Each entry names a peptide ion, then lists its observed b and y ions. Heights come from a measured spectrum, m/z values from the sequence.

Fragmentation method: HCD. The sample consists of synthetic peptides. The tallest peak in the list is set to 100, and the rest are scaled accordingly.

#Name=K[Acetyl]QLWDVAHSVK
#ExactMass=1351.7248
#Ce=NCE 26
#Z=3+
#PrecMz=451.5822
# peak_mz	intensity	ion
147.113	23	y1
235.640	26	y4++
246.181	6	y2
271.158	26	y5++
299.171	84	b2
299.671	10	b4++
320.692	48	y6++
333.213	30	y3
357.184	3	b5++
378.206	14	y7++
412.255	50	b3
470.272	59	y4
471.246	35	y8++
510.767	10	b8++
527.788	81	y9++
541.309	100	y5
554.283	14	b9++
591.817	12	y10++
598.335	13	b4
603.817	3	b10++
640.378	36	y6
713.362	68	b5
755.405	73	y7
812.430	10	b6
883.467	4	b7
941.484	24	y8

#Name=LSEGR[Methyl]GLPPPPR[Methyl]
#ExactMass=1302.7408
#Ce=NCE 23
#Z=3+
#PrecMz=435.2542
# peak_mz	intensity	ion
189.135	2	y1
201.123	7	b2
240.650	10	y4++
286.187	2	y2
289.176	70	y5++
364.208	9	b7++
383.240	19	y3
412.735	16	b8++
461.261	5	b9++
480.293	51	y4
487.798	12	y9++
552.320	52	y10++
577.346	41	y5
595.836	100	y11++
614.326	10	b6
727.410	47	b7
824.462	1	b8

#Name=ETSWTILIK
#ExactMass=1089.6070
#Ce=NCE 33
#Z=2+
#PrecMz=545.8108
# peak_mz	intensity	ion
147.113	65	y1
231.098	11	b2
260.197	69	y2
373.281	60	y3
387.250	5	y6++
486.365	32	y4
587.413	100	y5
773.492	28	y6
860.524	36	y7
961.572	3	y8

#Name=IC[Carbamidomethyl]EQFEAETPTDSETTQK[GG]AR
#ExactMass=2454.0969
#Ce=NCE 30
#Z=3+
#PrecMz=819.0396
# peak_mz	intensity	ion
175.119	13	y1
246.156	17	y2
274.122	44	b2
403.165	18	b3
409.728	4	y6++
488.294	21	y3
517.765	3	y8++
531.223	17	b4
575.278	2	y9++
616.353	23	y4
625.802	4	y10++
674.329	100	y11++
678.292	10	b5
717.400	34	y5
724.852	30	y12++
807.334	14	b6
818.448	52	y6
824.892	5	y14++
878.371	8	b7
889.414	5	y15++
947.490	22	y7
962.948	7	y16++
1007.414	9	b8
1034.522	42	y8
1108.462	6	b9
1149.549	28	y9
1250.597	18	y10
1347.650	72	y11
1448.698	11	y12
1577.740	3	y13
1648.777	3	y14

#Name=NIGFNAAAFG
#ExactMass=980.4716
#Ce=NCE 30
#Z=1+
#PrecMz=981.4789
# peak_mz	intensity	ion
223.108	19	y2
228.134	100	b2
285.156	63	b3
294.145	7	y3
365.182	9	y4
432.224	26	b4
546.267	16	b5
617.304	59	b6
688.341	30	b7
697.330	17	y7
759.378	22	b8

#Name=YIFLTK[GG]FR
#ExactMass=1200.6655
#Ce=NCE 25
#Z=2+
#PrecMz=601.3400
# peak_mz	intensity	ion
175.119	2	y1
277.155	40	b2
322.187	7	y2
389.732	1	y5++
424.223	20	b3
463.266	23	y6++
519.808	4	y7++
537.307	4	b4
564.325	11	y3
638.355	2	b5
665.373	39	y4
778.457	28	y5
880.493	2	b6
925.525	100	y6
1038.609	3	y7

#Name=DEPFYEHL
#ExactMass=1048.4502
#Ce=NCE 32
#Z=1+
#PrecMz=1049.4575
# peak_mz	intensity	ion
245.077	11	b2
269.161	100	y2
342.130	18	b3
398.203	23	y3
489.198	10	b4
561.267	22	y4
652.261	11	b5
708.335	5	y5
781.304	6	b6
805.388	37	y6
918.363	10	b7
934.430	2	y7

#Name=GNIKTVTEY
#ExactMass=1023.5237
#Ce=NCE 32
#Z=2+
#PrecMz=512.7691
# peak_mz	intensity	ion
172.072	25	b2
182.081	100	y1
285.156	10	b3
311.124	3	y2
412.171	2	y3
413.251	5	b4
422.232	2	b8++
514.298	10	b5
613.367	8	b6
714.414	6	b7
740.383	8	y6
843.457	5	b8
853.467	2	y7

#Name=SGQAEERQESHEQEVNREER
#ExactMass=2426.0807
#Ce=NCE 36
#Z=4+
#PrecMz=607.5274
# peak_mz	intensity	ion
145.061	25	b2
175.119	22	y1
273.119	5	b3
304.162	6	y2
344.156	4	b4
401.712	4	y6++
442.545	5	y10+++
471.555	6	y11+++
530.263	15	y8++
594.784	26	y9++
652.304	32	y15+++
663.313	10	y10++
695.318	36	y16+++
706.829	16	y11++
718.997	100	y17+++
761.683	27	y18+++
780.690	29	y19+++

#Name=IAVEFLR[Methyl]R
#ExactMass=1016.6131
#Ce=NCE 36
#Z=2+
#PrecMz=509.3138
# peak_mz	intensity	ion
175.119	82	y1
185.128	100	b2
284.197	13	b3
303.198	44	y4++
345.236	3	y2
367.719	10	y5++
413.239	9	b4
417.253	51	y6++
452.772	69	y7++
458.320	3	y3
560.308	13	b5
605.388	11	y4
734.431	17	y5
833.499	16	y6
843.509	16	b7
904.536	13	y7

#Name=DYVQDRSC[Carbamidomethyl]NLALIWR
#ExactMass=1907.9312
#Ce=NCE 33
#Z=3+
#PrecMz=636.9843
# peak_mz	intensity	ion
175.119	29	y1
279.098	61	b2
294.187	4	y4++
361.198	19	y2
378.166	5	b3
474.282	25	y3
566.800	8	y9++
587.366	52	y4
644.851	20	y10++
658.404	56	y5
702.364	41	y11++
766.394	99	y12++
771.488	6	y6
815.928	100	y13++
864.385	4	b7
885.531	6	y7
897.459	4	y14++
1024.415	6	b8
1132.593	8	y9
1138.458	11	b9
1403.721	6	y11

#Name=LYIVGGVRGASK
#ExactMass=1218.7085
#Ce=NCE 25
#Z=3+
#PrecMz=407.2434
# peak_mz	intensity	ion
147.113	3	y1
234.145	2	y2
277.155	31	b2
337.701	1	y7++
366.212	19	y8++
390.239	3	b3
415.746	55	y9++
472.288	100	y10++
553.819	31	y11++
674.394	2	y7
731.416	31	y8
830.484	12	y9

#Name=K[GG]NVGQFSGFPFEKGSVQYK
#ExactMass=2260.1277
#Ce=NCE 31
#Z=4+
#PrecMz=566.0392
# peak_mz	intensity	ion
147.113	7	y1
257.143	2	b4++
310.176	9	y2
321.172	5	b5++
357.188	10	b2
394.877	5	y10+++
405.229	2	y7++
438.222	6	b7++
456.257	14	b3
513.278	14	b4
543.285	7	y9++
591.811	100	y10++
641.337	33	b5
665.346	16	y11++
681.357	13	y6
693.856	45	y12++
737.372	66	y13++
788.405	5	b6
809.452	8	y7
810.906	29	y14++
875.437	5	b7
903.446	4	y16++
932.458	2	b8
938.494	7	y8
1085.563	4	y9
1182.615	15	y10

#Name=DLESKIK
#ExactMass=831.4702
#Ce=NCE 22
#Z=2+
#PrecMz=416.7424
# peak_mz	intensity	ion
147.113	7	y1
229.118	35	b2
260.197	4	y2
302.687	3	y5++
358.161	6	b3
359.229	20	y6++
388.292	3	y3
445.193	2	b4
475.324	31	y4
573.288	2	b5
604.366	100	y5
686.372	6	b6
717.451	1	y6